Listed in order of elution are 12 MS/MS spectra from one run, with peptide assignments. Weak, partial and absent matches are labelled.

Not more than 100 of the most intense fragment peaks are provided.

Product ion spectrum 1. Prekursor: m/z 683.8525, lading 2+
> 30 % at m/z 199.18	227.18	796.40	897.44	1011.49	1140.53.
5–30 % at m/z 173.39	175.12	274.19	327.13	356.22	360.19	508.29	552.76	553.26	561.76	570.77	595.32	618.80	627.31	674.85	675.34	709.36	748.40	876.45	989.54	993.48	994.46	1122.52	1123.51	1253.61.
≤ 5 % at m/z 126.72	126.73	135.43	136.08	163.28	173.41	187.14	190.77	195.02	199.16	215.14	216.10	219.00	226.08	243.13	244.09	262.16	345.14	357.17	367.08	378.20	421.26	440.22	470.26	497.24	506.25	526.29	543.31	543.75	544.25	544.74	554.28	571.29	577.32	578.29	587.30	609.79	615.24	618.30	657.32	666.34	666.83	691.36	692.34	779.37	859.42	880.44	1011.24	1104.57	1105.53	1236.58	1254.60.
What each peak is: 175.12 -> y1 +R, 274.19 -> y2 +V, 421.26 -> y3 +F, 508.29 -> y4 +S, 595.32 -> y5 +S, 709.36 -> y6 +N, 796.40 -> y7 +S, 897.44 -> y8 +T, 1011.49 -> y9 +N, 506.25 -> y9^2, 1140.53 -> y10 +E, 570.77 -> y10^2, 1253.61 -> y11 +L, 627.31 -> y11^2, 227.18 -> b2 +LL, 356.22 -> b3 +E, 470.26 -> b4 +N, 859.42 -> b8, 578.29 -> y5-NH3, 692.34 -> y6-NH3, 779.37 -> y7-NH3, 440.22 -> y8-H2O^2, 993.48 -> y9-H2O, 994.46 -> y9-NH3, 497.24 -> y9-H2O^2, 1122.52 -> y10-H2O, 1123.51 -> y10-NH3, 561.76 -> y10-H2O^2, 1236.58 -> y11-NH3, 618.30 -> y11-H2O^2, 618.80 -> y11-NH3^2, 554.28 -> b5-NH3, 199.18 -> a2, 674.85 -> p-H2O^2, 675.34 -> p-NH3^2, 215.14 -> int LE-CO, 216.10 -> int NT, 226.08 -> int EN-H2O, 243.13 -> int LE, 244.09 -> int EN, 327.13 -> int ENT-H2O, 345.14 -> int ENT
Proposed sequence: LLENTSNSSFVR
How sure: confident, 99%
Other possibilities: none found
PTMs: none
Precursor error: +1.2 ppm
Explained intensity: 81%
From protein: L-glutamate gamma-semialdehyde dehydrogenase (rocA2, A0A0D8FUP3)
Location: 419-430

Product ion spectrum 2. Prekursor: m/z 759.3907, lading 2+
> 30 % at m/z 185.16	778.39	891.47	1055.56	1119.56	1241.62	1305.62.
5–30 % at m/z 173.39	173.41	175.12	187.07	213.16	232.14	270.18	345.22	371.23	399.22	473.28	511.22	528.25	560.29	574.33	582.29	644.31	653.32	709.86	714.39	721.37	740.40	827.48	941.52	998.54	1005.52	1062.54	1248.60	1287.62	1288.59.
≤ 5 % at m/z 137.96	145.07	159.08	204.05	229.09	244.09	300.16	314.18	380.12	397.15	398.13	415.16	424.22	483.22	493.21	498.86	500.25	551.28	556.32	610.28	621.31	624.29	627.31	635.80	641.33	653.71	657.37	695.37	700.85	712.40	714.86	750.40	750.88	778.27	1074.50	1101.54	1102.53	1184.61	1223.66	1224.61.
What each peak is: 175.12 -> y1 +R, 232.14 -> y2 +G, 345.22 -> y3 +L, 473.28 -> y4 +Q, 574.33 -> y5 +T, 721.37 -> y6 +M[Oxidation], 778.39 -> y7 +G, 891.47 -> y8 +L, 1005.52 -> y9 +N, 1062.54 -> y10 +G, 1119.56 -> y11 +G, 560.29 -> y11^2, 1248.60 -> y12 +E, 1305.62 -> y13 +G, 653.32 -> y13^2, 709.86 -> y14^2 +I, 213.16 -> b2 +VI, 270.18 -> b3 +G, 399.22 -> b4 +E, 627.31 -> b7 +GGN, 740.40 -> b8 +L, 556.32 -> y5-H2O, 657.37 -> y6-CH4SO, 714.39 -> y7-CH4SO, 827.48 -> y8-CH4SO, 941.52 -> y9-CH4SO, 998.54 -> y10-CH4SO, 1055.56 -> y11-CH4SO, 1101.54 -> y11-H2O, 1102.53 -> y11-NH3, 551.28 -> y11-H2O^2, 1184.61 -> y12-CH4SO, 1241.62 -> y13-CH4SO, 1287.62 -> y13-H2O, 1288.59 -> y13-NH3, 644.31 -> y13-H2O^2, 700.85 -> y14-H2O^2, 610.28 -> b7-NH3, 185.16 -> a2, 371.23 -> a4, 712.40 -> a8, 750.88 -> p-NH3^2, 159.08 -> int GE-CO, 187.07 -> int GE, 229.09 -> int GGN, 244.09 -> int GEG, 300.16 -> int IGE
Proposed sequence: VIGEGGNLGM[Oxidation]TQLGR
How sure: confident, 99%
Other possibilities: none found
PTMs: oxidation on M10
Precursor error: +0.0 ppm
Explained intensity: 87%
From protein: NAD-specific glutamate dehydrogenase (gdhB, A0A0D8FYP6)
Location: 1107-1121

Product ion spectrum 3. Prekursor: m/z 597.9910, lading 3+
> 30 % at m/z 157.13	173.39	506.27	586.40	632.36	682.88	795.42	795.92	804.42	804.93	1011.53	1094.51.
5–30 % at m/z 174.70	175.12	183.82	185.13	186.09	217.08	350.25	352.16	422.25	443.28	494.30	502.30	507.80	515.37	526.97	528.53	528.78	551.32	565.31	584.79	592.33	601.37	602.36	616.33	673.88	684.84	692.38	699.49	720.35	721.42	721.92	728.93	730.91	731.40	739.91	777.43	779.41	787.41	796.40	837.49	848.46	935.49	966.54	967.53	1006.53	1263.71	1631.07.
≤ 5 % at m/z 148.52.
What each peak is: 175.12 -> y1 +R, 502.30 -> y4 +VVE, 601.37 -> y5 +V, 837.49 -> y7 +HV, 966.54 -> y8 +E, 1263.71 -> y11 +PSI, 632.36 -> y11^2, 682.88 -> y12^2 +T, 739.91 -> y13^2 +N, 804.42 -> y14^2 +E, 185.13 -> b2 +AL, 673.88 -> y12-H2O^2, 730.91 -> y13-H2O^2, 731.40 -> y13-NH3^2, 795.42 -> y14-H2O^2, 795.92 -> y14-NH3^2, 157.13 -> a2, 804.93 -> y14^2 iso1
Proposed sequence: ALENTPSIEHVVVVER
How sure: confident, 99%
Other possibilities: none found
PTMs: none
Precursor error: -0.8 ppm
Explained intensity: 44%
From protein: Acetate--CoA ligase (acsA2, A0A0D8FRT3)
Location: 208-223

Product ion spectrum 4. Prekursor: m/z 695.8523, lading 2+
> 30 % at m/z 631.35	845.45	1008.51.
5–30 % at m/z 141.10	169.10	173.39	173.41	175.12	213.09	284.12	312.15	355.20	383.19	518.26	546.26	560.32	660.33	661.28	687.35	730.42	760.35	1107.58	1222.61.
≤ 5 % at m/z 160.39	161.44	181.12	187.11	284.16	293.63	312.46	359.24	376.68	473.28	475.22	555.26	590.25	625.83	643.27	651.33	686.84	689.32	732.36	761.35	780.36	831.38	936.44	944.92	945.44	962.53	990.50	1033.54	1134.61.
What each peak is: 175.12 -> y1 +R, 359.24 -> y3 +AL, 473.28 -> y4 +N, 560.32 -> y5 +S, 631.35 -> y6 +A, 730.42 -> y7 +V, 845.45 -> y8 +D, 1008.51 -> y9 +Y, 1107.58 -> y10 +V, 1222.61 -> y11 +D, 660.33 -> y12^2 +P, 169.10 -> b2 +AP, 284.12 -> b3 +D, 383.19 -> b4 +V, 546.26 -> b5 +Y, 661.28 -> b6 +D, 760.35 -> b7 +V, 990.50 -> y9-H2O, 651.33 -> y12-H2O^2, 643.27 -> b6-H2O, 141.10 -> a2, 355.20 -> a4, 518.26 -> a5, 732.36 -> a7, 686.84 -> p-H2O^2, 687.35 -> p-NH3^2, 213.09 -> int PD, 312.15 -> int PDV, 475.22 -> int PDVY, 590.25 -> int PDVYD, 689.32 -> int PDVYDV
Proposed sequence: APDVYDVASNALR
How sure: confident, 99%
Other possibilities: none found
PTMs: none
Precursor error: +0.9 ppm
Explained intensity: 89%
From protein: Transketolase (tkt1, A0A0D8FXP6)
Location: 13-25

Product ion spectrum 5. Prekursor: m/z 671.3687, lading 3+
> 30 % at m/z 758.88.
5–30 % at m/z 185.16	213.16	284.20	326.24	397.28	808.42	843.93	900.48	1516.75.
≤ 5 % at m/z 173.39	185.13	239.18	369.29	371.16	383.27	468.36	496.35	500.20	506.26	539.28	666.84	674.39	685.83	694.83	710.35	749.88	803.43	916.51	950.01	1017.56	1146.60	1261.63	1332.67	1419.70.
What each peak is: 674.39 -> y5, 803.43 -> y6 +E, 916.51 -> y7 +L, 1017.56 -> y8 +T, 1146.60 -> y9 +E, 1261.63 -> y10 +D, 1332.67 -> y11 +A, 666.84 -> y11^2, 1419.70 -> y12 +S, 710.35 -> y12^2, 1516.75 -> y13 +P, 758.88 -> y13^2, 808.42 -> y14^2 +V, 843.93 -> y15^2 +A, 900.48 -> y16^2 +L, 950.01 -> y17^2 +V, 213.16 -> b2 +LV, 326.24 -> b3 +L, 397.28 -> b4 +A, 496.35 -> b5 +V, 749.88 -> y13-H2O^2, 185.16 -> a2, 369.29 -> a4, 468.36 -> a5, 185.13 -> int LA, 284.20 -> int VLA, 371.16 -> int PSAD, 383.27 -> int VLAV, 500.20 -> int PSADE
Proposed sequence: LVLAVPSADETLEEELRK
How sure: confident, 99%
Other possibilities: none found
PTMs: none
Precursor error: +0.3 ppm
Explained intensity: 96%
From protein: Prolyl tripeptidyl peptidase (ptpA2, A0A0D8FVB9)
Location: 60-77

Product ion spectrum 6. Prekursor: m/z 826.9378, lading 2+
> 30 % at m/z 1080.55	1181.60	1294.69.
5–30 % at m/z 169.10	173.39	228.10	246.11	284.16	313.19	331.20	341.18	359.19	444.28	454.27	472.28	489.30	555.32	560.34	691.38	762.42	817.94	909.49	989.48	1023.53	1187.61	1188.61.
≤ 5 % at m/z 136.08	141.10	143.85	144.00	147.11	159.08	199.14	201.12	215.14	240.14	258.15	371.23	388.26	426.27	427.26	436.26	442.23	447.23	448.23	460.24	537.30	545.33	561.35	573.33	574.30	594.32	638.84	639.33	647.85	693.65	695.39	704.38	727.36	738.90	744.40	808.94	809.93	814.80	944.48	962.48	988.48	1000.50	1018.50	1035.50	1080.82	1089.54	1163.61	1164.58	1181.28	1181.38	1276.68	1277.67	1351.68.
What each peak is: 147.11 -> y1 +K, 388.26 -> y3 +QI, 489.30 -> y4 +T, 560.34 -> y5 +A, 691.38 -> y6 +M, 762.42 -> y7 +A, 909.49 -> y8 +F, 1023.53 -> y9 +N, 1080.55 -> y10 +G, 1181.60 -> y11 +T, 1294.69 -> y12 +L, 647.85 -> y12^2, 704.38 -> y13^2 +I, 159.08 -> b2 +TG, 246.11 -> b3 +S, 359.19 -> b4 +I, 472.28 -> b5 +L, 573.33 -> b6 +T, 744.40 -> b8 +GN, 1164.58 -> b12, 371.23 -> y3-NH3, 1276.68 -> y12-H2O, 1277.67 -> y12-NH3, 638.84 -> y12-H2O^2, 639.33 -> y12-NH3^2, 695.39 -> y13-H2O^2, 738.90 -> y14-H2O^2, 228.10 -> b3-H2O, 341.18 -> b4-H2O, 454.27 -> b5-H2O, 555.32 -> b6-H2O, 727.36 -> b8-NH3, 944.48 -> b10-H2O, 331.20 -> a4, 444.28 -> a5, 545.33 -> a6, 817.94 -> p-H2O^2, 201.12 -> int SI, 215.14 -> int LT, 240.14 -> int GSI-H2O, 258.15 -> int GSI
Proposed sequence: TGSILTGNFAMATQIK
How sure: confident, 99%
Other possibilities: none found
PTMs: none
Precursor error: +0.4 ppm
Explained intensity: 76%
From protein: D-alanyl-D-alanine carboxypeptidase (FEAC_08450, A0A0D8FWD0)
Location: 273-288

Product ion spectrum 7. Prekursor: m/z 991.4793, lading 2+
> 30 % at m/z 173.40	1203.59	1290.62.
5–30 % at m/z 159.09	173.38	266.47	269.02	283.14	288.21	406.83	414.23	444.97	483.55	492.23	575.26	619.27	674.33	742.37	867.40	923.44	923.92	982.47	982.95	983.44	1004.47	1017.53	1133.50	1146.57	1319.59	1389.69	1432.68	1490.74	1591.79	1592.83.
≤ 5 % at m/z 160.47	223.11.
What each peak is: 288.21 -> y2 +LR, 1017.53 -> y9, 1146.57 -> y10 +E, 1203.59 -> y11 +G, 1290.62 -> y12 +S, 1389.69 -> y13 +V, 1490.74 -> y14 +T, 1591.79 -> y15 +T, 492.23 -> b4, 575.26 -> b5-H2O, 674.33 -> b6-H2O, 982.47 -> p-H2O^2, 159.09 -> Imm-W
Proposed sequence: FGWTTVSGEGSEEEVVLR
How sure: probable, 90%
Other possibilities: none found
PTMs: none
Precursor error: +0.6 ppm
Explained intensity: 52%
From protein: Thymidylate kinase (tmk, A0A0D8FV34)
Location: 160-177
Probable co-eluting peptide: SYGNELWEFDEHGLMR (2+, m/z 991.94): 742.37 -> y6, 1004.47 -> y8, 1133.50 -> y9, 1319.59 -> y10, 1432.68 -> y11

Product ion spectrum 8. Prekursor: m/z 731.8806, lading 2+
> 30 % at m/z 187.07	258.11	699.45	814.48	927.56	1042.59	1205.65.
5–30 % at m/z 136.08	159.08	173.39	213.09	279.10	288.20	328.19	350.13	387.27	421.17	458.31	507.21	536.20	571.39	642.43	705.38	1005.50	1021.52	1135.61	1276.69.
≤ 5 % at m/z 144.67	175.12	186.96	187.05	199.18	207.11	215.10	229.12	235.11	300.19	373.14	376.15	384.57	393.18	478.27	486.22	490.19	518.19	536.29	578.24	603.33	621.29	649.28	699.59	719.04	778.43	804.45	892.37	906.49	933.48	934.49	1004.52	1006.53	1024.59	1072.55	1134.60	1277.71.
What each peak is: 175.12 -> y1 +R, 288.20 -> y2 +L, 387.27 -> y3 +V, 458.31 -> y4 +A, 571.39 -> y5 +I, 642.43 -> y6 +A, 699.45 -> y7 +G, 814.48 -> y8 +D, 927.56 -> y9 +I, 1042.59 -> y10 +D, 1205.65 -> y11 +Y, 603.33 -> y11^2, 1276.69 -> y12 +A, 187.07 -> b2 +DA, 258.11 -> b3 +A, 421.17 -> b4 +Y, 536.20 -> b5 +D, 649.28 -> b6 +I, 892.37 -> b9 +DGA, 518.19 -> b5-H2O, 159.08 -> a2, 393.18 -> a4, 207.11 -> int AY-CO, 229.12 -> int DI, 235.11 -> int AY, 279.10 -> int YD, 350.13 -> int AYD, 507.21 -> int YDID, 136.08 -> Imm-Y
Proposed sequence: DAAYDIDGAIAVLR
How sure: confident, 99%
Other possibilities: none found
PTMs: none
Precursor error: +0.2 ppm
Explained intensity: 80%
From protein: 3,4-dehydroadipyl-CoA semialdehyde dehydrogenase (boxD, A0A0D8FS84)
Location: 96-109

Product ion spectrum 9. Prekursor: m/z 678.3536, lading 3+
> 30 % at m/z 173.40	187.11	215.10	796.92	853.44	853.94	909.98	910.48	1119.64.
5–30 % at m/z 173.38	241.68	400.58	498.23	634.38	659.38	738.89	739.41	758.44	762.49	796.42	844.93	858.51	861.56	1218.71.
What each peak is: 762.49 -> y7, 861.56 -> y8 +V, 1119.64 -> y10 +EE, 1218.71 -> y11 +V, 796.42 -> y14^2 +DEE, 853.44 -> y15^2 +N, 909.98 -> y16^2 +I, 215.10 -> b2 +DV, 844.93 -> y15-NH3^2, 187.11 -> a2, 796.92 -> y14^2 iso1, 853.94 -> y15^2 iso1, 910.48 -> y16^2 iso1
Proposed sequence: DVINDEEVEEVFAVLGKK
How sure: probable, 90%
Other possibilities: none found
PTMs: none
Precursor error: +1.2 ppm
Explained intensity: 72%
From protein: RNA polymerase-binding transcription factor CarD (carD, A0A0D8FXJ4)
Location: 60-77

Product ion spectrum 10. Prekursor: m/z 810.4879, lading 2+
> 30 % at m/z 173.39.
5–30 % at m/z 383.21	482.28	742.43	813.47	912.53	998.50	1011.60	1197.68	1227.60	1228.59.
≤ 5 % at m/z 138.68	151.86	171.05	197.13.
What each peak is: 742.43 -> y6, 813.47 -> y7 +A, 912.53 -> y8 +V, 1011.60 -> y9 +V, 1197.68 -> y10 +W, 383.21 -> int PVW, 482.28 -> int PVWV
Proposed sequence: LLPVWVVAPPIPYR
How sure: probable, 90%
Other possibilities: none found
PTMs: none
Precursor error: +0.8 ppm
Explained intensity: 44%
From protein: ABC transporter domain-containing protein (FEAC_06090, A0A0D8FWL7)
Location: 145-158

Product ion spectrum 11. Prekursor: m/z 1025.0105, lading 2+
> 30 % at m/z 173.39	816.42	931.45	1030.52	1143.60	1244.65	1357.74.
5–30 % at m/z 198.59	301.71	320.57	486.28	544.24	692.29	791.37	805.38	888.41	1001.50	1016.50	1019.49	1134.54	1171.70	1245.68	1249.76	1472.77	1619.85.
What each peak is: 816.42 -> y8, 931.45 -> y9 +D, 1030.52 -> y10 +V, 1143.60 -> y11 +I, 1244.65 -> y12 +T, 1357.74 -> y13 +L, 1472.77 -> y14 +D, 1619.85 -> y15 +F, 692.29 -> b7, 805.38 -> b8 +L, 1019.49 -> b10 +TI, 888.41 -> b9-H2O, 1001.50 -> b10-H2O, 1016.50 -> p-NH3^2
Proposed sequence: LGGSDFDLTIVDGALDAVDR
How sure: probable, 90%
Other possibilities: none found
PTMs: none
Precursor error: +0.1 ppm
Explained intensity: 69%
From protein: HTH-type transcriptional regulatory protein GabR (gabR, A0A0D8FXC1)
Location: 183-202

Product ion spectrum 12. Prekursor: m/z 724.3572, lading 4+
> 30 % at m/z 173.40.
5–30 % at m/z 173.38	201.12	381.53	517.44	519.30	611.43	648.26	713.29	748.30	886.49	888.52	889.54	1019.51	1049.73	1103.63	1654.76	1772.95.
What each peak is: 611.43 -> y5, 888.52 -> y7 +YN, 648.26 -> b12^2, 748.30 -> b14^2 +EA, 201.12 -> a2
Proposed sequence: DLSDAHPEDEDAEAILADVYNPLILR
How sure: possible, 60%
Other possibilities: none found

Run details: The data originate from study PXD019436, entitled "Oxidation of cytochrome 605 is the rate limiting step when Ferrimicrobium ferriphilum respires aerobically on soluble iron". The sample derives from Ferrimicrobium acidiphilum DSM 19497. Conditions of this sample: run type: fraction series; strain: DSM 19497; material: cells; fraction: basic reverse phase fraction 09. Proteins were cut into peptides with trypsin. Acquisition details: instrument Orbitrap Fusion, fragmentation HCD.